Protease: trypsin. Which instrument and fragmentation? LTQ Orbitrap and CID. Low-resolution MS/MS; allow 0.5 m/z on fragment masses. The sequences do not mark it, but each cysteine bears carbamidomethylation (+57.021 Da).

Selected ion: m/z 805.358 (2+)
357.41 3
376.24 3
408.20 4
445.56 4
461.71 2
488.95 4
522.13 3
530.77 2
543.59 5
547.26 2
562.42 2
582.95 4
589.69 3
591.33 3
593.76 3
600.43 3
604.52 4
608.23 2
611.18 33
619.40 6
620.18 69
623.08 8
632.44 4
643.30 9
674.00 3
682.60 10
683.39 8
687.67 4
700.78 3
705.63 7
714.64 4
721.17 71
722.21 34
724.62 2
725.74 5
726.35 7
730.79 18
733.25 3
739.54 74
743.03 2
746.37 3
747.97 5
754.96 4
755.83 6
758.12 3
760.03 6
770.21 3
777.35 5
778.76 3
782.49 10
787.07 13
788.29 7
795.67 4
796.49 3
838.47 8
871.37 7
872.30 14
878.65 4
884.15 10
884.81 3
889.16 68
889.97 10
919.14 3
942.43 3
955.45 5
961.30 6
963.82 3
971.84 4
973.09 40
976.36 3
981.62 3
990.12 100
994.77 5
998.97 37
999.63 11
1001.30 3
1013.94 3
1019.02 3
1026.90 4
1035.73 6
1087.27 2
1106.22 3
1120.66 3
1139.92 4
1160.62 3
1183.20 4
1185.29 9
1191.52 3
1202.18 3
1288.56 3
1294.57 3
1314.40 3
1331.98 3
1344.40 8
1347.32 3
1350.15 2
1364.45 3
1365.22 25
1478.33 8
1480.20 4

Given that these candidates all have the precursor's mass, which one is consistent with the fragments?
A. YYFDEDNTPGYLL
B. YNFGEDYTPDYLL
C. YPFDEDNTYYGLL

Best fit: B

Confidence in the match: 0.99
Fragment assignments:
- b8, 990.12
- y6, 721.17
- y5, 620.18
- b7, 889.16
- b8-NH3, 973.09
- y8, 998.97
- y6 13C, 722.21
- b5, 611.18
- b11, 1365.22
- b7 13C, 889.97
- y7, 884.15
- y10, 1185.29
- b12, 1478.33
- a5, 582.95
- b10, 1202.18
- y11-H2O, 1314.40
- b11-H2O, 1347.32
- b9, 1087.27